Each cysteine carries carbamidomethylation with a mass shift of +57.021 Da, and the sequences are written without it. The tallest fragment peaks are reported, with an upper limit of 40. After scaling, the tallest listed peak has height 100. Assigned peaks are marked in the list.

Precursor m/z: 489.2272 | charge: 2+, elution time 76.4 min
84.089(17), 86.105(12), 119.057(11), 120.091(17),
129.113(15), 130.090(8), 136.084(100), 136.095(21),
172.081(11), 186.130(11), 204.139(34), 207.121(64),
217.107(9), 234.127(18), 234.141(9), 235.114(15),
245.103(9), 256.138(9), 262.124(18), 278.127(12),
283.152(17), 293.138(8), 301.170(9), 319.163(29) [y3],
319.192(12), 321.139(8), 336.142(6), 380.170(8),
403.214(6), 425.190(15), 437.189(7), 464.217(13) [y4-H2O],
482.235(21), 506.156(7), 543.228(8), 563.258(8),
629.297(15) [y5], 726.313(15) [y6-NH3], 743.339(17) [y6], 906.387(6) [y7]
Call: AYNFYDGK, 0.90
Formula: C46H60N10O14
Cleavages seen: 4 of 7

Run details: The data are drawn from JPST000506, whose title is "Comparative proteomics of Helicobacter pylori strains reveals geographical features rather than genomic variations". Enzyme used for proteolysis: trypsin.